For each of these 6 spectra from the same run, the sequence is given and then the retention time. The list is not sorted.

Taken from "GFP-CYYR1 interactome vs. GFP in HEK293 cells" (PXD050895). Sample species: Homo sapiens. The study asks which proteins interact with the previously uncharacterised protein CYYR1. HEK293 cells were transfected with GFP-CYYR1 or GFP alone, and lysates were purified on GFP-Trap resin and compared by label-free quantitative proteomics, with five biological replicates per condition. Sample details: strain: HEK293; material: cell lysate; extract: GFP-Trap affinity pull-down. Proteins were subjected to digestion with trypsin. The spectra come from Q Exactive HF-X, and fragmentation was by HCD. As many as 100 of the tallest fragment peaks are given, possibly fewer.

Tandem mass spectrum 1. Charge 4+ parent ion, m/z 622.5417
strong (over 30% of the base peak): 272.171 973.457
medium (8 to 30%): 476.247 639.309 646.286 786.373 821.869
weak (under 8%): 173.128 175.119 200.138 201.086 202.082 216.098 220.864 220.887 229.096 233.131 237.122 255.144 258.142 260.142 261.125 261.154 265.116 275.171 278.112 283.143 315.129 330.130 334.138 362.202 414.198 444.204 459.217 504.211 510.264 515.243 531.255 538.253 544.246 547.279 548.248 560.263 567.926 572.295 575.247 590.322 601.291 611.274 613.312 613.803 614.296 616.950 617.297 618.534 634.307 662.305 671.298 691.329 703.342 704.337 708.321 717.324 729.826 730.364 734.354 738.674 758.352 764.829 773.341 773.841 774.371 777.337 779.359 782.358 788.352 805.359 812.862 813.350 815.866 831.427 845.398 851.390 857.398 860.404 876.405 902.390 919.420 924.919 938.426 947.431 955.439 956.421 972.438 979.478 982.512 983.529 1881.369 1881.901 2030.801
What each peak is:
y14(2+) 821.869
y5 639.309
b6 646.286
y6 786.373
y4 476.247
y3 362.202
b6-17(2+) 315.129
b7 717.324
b16(2+) 851.390
y8 972.438
b15(3+) 544.246
y14-17(2+) 813.350
b5 531.255
b15(2+) 815.866
y20(3+) 782.358
b14(2+) 758.352
b17(3+) 616.950
b17(2+) 924.919
y2 275.171
y2-17 258.142
int(MKED) 504.211
y4-17 459.217
b18(3+) 671.298
y19(3+) 738.674
y14(3+) 548.248
int(DAF) 334.138
y13(2+) 13C 773.841
b16(3+) 567.926
y12(2+) 729.826
y14-18(2+) 812.862
int(KEDA) 444.204
y13(2+) 773.341
y13-17(2+) 764.829
Shortlist:
  AAMKEDAKPSKDNEDAFYNSQK, 0.99
tR = 25.0 min

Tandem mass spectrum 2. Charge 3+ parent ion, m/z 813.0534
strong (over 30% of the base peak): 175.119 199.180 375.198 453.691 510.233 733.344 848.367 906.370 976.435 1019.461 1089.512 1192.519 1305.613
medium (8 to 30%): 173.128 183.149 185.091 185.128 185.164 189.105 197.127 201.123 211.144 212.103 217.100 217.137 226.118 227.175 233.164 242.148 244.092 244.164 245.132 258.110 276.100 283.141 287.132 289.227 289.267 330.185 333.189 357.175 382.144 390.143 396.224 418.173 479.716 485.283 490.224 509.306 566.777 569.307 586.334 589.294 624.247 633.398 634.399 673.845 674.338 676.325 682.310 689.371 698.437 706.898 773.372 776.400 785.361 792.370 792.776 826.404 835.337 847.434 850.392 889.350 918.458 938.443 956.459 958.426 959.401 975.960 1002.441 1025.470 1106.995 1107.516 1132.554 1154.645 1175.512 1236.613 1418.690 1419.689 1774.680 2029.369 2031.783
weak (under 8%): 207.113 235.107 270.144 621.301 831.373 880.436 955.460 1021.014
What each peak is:
y7 733.344
y8 848.367
y9 976.435
y11 1192.519
y1 175.119
b8 906.370
y3 375.198
b9 1019.461
y12 1305.613
y10 1089.512
int(II-28) 199.180
y4 490.224
y9-17 959.401
b5 624.247
y6 676.325
b10 1132.554
int(II) 227.175
b8-17 889.350
y5 589.294
int(NP) 212.103
int(AI) 185.128
b9-17 1002.441
int(IQ) 242.148
int(M(ox)Q) 276.100
b2-18 217.100
int(ILC) 330.185
y9-18 958.426
y13 13C 1419.689
y9-18(2+) 479.716
int(PNA) 283.141
int(QD) 244.092
b3 382.144
y13 1418.690
int(IQD) 357.175
y11-17 1175.512
y2-17 287.132
b7 835.337
int(M(ox)QN) 390.143
int(PNAII) 509.306
int(PNAI) 396.224
y18-18(2+) 955.460
b2 235.107
a2 207.113
Shortlist:
  AYM(ox)QNPNAIILCIQDGSVDAER, 0.99
tR = 80.0 min

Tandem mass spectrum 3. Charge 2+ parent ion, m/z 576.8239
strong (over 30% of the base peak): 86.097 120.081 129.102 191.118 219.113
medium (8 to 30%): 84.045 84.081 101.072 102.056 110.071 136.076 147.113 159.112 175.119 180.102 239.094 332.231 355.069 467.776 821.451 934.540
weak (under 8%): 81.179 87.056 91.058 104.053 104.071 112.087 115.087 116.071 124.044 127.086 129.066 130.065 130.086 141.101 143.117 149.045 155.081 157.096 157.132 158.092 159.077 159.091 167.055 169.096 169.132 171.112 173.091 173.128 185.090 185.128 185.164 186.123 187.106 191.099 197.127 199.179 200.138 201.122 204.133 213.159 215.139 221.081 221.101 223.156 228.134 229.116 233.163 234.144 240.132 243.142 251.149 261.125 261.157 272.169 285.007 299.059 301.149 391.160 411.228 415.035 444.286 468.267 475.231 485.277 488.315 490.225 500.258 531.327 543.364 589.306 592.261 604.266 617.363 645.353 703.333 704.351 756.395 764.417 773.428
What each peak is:
imm L/I 86.097
y1-18 129.102
imm F 120.081
b2 219.113
a2 191.118
y8 821.451
imm K-17 84.081
y1 147.113
imm E-18 84.045
y9 934.540
imm E 102.056
y9(2+) 467.776
y3 332.231
y1-17 130.086
y5 488.315
y2 204.133
int(FI-28) 233.163
int(IG) 171.112
y2-18 186.123
int(IG-28) 143.117
y2-17 187.106
y6 617.363
int(GFEG) 391.160
int(FI) 261.157
y7 764.417
y8(2+) 411.228
b7-18 704.351
int(GV) 157.096
Shortlist:
  AFIGFEGVKGK, 0.99
tR = 43.9 min

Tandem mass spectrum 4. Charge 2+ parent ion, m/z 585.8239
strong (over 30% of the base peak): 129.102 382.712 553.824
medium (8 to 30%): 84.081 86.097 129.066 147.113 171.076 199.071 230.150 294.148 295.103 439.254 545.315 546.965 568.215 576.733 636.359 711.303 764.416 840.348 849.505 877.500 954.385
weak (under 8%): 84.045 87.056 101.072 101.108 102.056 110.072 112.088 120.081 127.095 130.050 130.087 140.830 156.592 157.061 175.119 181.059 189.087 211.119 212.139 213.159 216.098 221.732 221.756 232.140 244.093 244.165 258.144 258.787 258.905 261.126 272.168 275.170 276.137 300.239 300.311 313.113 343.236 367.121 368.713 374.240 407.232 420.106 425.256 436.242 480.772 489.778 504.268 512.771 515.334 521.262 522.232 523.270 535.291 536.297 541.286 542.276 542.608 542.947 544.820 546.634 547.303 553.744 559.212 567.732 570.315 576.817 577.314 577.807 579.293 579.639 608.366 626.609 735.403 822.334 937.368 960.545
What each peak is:
parent-64(2+) 553.824
b7(2+) 382.712
y1-18 129.102
y2 294.148
b7 764.416
y1 147.113
imm L/I 86.097
b8(2+) 439.254
a8 849.505
imm K-17 84.081
y2-64 230.150
b8 877.500
b6 636.359
imm Q 101.072
y1-17 130.087
y3 407.232
b9(2+) 512.771
parent-17(2+) 577.314
b4 436.242
imm H 110.072
y3-64 343.236
y2-18 276.137
parent-18(2+) 576.817
imm Q-17 84.045
a6 608.366
b5 523.270
imm R-17 112.088
imm K 101.108
y4 535.291
b2-17 211.119
y6 735.403
Shortlist:
  ARAHSIQIM(ox)K, 0.99
tR = 18.6 min

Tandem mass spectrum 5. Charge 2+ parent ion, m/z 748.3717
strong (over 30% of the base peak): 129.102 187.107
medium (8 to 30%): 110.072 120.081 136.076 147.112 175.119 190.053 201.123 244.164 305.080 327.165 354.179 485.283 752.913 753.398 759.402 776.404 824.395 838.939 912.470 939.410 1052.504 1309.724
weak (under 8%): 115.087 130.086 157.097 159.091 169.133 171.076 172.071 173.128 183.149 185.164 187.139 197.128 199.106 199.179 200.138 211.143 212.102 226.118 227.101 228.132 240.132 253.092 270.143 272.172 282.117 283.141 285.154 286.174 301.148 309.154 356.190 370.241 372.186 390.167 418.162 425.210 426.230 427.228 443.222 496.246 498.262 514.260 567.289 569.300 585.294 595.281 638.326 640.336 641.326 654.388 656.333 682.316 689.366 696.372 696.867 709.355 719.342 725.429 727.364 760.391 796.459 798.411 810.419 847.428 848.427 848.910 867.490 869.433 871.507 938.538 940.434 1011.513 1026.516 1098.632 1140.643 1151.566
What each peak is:
a2 129.102
y1 175.119
y10 1052.504
imm F 120.081
y9 939.410
b4-18 327.165
y8 824.395
b2 157.097
y6 682.316
b5-18 426.230
b3-18 226.118
y11-18(2+) 567.289
y11 1151.566
y5 595.281
Shortlist:
  GVSTVIDAASGTFDR, 0.99
tR = 63.4 min

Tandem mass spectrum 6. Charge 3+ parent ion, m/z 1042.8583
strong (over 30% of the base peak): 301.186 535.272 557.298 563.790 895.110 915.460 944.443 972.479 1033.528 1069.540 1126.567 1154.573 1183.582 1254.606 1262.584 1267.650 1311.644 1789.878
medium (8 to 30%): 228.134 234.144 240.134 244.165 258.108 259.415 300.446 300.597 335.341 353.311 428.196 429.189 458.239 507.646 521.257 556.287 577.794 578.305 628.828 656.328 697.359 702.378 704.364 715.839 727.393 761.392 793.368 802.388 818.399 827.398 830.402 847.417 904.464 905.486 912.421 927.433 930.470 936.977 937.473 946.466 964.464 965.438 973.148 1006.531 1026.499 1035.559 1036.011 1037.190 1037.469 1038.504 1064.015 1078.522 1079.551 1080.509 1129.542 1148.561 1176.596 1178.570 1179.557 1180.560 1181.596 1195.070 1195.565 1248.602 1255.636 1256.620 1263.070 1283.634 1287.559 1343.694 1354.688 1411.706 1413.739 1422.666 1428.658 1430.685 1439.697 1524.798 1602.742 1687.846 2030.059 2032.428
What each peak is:
y12 1069.540
y14 1183.582
y12(2+) 535.272
y16 1311.644
b8 944.443
y13(2+) 563.790
y13 1126.567
y10 915.460
b10 1154.573
y6 557.298
y3 301.186
b11 1267.650
y11 972.479
y15 1254.606
b13 1411.706
y17 1439.697
parent-17(3+) 1037.190
y9 818.399
y18 1602.742
b10(2+) 577.794
b17(2+) 13C 937.473
b6 727.393
y16(2+) 656.328
y10(2+) 458.239
b12 1354.688
b13-18(2+) 697.359
b9(2+) 521.257
b7 830.402
y8 761.392
b14 1524.798
y2 244.165
y17-17 1422.666
b17(2+) 936.977
b15 1687.846
b8-17 927.433
y18-17(2+) 793.368
y7 704.364
int(QV) 228.134
b2-18 240.134
int(CNPI) 428.196
y21(2+) 930.470
int(EQ) 258.108
Shortlist:
  KELEQVCNPIISGLYQGAGGPGPGGFGAQGPK, 0.99
tR = 77.3 min